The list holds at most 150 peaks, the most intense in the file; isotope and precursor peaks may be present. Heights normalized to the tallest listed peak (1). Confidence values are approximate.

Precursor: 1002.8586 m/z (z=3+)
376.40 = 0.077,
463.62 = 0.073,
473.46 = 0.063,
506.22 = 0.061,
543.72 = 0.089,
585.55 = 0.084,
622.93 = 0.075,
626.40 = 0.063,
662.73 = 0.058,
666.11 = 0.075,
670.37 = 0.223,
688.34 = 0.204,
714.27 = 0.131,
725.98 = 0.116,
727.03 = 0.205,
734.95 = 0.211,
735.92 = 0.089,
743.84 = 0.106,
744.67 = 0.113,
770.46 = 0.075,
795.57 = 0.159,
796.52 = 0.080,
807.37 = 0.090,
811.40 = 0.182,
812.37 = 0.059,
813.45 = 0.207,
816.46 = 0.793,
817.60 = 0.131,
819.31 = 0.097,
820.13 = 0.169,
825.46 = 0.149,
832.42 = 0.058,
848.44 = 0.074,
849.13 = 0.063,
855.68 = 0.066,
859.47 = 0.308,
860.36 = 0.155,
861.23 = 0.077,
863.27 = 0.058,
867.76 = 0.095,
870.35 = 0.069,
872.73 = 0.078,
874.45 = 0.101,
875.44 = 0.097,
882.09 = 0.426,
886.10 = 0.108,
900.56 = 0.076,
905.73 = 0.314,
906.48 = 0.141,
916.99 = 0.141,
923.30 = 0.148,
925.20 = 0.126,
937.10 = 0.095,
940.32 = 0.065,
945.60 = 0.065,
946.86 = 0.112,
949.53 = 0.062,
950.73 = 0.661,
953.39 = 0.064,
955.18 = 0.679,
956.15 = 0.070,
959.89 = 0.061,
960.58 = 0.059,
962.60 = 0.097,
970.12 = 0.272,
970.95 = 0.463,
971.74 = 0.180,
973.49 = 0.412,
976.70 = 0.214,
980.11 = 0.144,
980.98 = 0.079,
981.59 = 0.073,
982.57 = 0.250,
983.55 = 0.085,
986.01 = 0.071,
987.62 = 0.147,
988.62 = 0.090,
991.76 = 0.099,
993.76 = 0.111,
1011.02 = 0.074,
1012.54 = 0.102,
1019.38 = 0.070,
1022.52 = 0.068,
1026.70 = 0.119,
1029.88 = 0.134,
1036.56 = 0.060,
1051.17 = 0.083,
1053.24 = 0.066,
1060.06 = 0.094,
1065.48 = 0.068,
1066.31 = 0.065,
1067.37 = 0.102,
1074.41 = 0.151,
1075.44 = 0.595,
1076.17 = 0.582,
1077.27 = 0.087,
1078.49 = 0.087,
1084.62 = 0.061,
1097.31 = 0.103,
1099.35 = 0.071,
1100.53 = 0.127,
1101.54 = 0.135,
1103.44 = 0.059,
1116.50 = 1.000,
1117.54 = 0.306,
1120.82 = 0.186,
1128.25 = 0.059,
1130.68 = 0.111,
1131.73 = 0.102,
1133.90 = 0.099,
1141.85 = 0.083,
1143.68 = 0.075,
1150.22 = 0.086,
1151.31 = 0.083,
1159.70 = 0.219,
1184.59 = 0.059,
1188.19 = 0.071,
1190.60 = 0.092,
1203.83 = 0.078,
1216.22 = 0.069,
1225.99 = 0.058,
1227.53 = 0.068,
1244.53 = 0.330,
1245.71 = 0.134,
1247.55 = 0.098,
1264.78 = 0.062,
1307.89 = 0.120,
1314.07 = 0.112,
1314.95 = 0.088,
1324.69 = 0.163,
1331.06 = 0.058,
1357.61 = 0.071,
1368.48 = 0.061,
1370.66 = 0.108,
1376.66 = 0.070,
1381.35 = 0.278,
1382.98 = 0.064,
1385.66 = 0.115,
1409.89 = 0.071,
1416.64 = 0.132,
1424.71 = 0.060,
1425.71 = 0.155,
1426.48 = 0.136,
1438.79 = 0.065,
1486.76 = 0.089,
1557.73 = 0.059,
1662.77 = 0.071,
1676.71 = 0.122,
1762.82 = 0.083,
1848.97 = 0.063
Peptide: (+229.16)-QVQEVGLDGTETYLQPLSMSQNLAR, secure, 99%
Modified residues: a TMT 6/10/11-plex tag on the N-terminus
Formula: C126[13C]4H213N34[15N]O44S
Monoisotopic mass: 3005.5331 Da
Share of listed intensity explained: 32%
Backbone bonds with an ion: 17 of 24
Source protein: Mediator of RNA polymerase II transcription subunit 17 (Med17, Q8VCD5)
Location: 18-42
Observed mass: 3005.554 Da
Residues whose order the peaks leave open: Q1-E4, G9-E11, S20-N22
Fragment matches: 622.93 y(11)^2+, 670.37 y(6)-18 or y(12)-18^2+, 688.34 y(6), 714.27 b(4), 734.95 b(12)-18^2+, 743.84 b(12)^2+, 811.40 y(14)^2+, 813.45 b(5), 816.46 b(13)-18^2+, 819.31 y(7), 825.46 b(13)^2+, 870.35 b(6), 882.09 b(14)^2+, 906.48 y(8), 937.10 b(15)-18^2+, 955.18 y(17)^2+, 1012.54 y(18)^2+, 1019.38 y(9), 1051.17 b(17)^2+, 1116.50 y(10), 1117.54 y(10) isotope, 1227.53 y(11)-17, 1244.53 y(11), 1245.71 y(11) isotope, 1324.69 b(22)^2+, 1357.61 y(12), 1381.35 b(23)^2+, 1385.66 b(11), 1416.64 b(24)^2+, 1486.76 b(12), 1762.82 b(14)

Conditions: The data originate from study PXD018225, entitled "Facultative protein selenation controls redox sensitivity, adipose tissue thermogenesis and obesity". The analysed material came from Mus musculus. Tissue homogenized with TCEP and iodoacetamide or NEM alkylation, LysC/trypsin digestion, C18 SPE; nanoLC C18 180 min gradient, data-dependent MS/MS on Orbitrap (Fusion/Velos), some experiments with TMT SPS-MS3 quantitation. Digestion protease: trypsin. Recorded with CID fragmentation (instrument: LTQ Orbitrap Velos). Fragment m/z values are accurate only to about 0.5.